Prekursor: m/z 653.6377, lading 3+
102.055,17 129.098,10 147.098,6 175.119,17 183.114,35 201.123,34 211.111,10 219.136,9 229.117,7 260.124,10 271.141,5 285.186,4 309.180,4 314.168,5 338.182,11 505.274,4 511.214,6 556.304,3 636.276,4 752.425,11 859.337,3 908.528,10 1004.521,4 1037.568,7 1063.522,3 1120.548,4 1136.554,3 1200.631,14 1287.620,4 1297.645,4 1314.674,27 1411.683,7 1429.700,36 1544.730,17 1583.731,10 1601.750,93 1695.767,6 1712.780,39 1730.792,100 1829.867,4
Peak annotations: 102.055 [a1], 175.119 [y1], 201.123 [a2], 229.117 [b2], 556.304 [y4], 752.425 [y6], 908.528 [y7], 1037.568 [y8], 1200.631 [y9], 1297.645 [y10-NH3], 1314.674 [y10], 1411.683 [y11-H2O], 1429.700 [y11], 1544.730 [y12], 1583.731 [y13-H2O], 1601.750 [y13], 1712.780 [y14-H2O], 1730.792 [y14], 1829.867 [y15]
Possible peptides:
#1 EVEGDDNYERPVMIHR (confidence 99%)
Mods: none; Chemical formula: C82H127N25O29S; Precursor error: -2.0 ppm; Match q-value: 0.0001; Observed mass: 1957.891 Da

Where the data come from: Digestion was done with trypsin.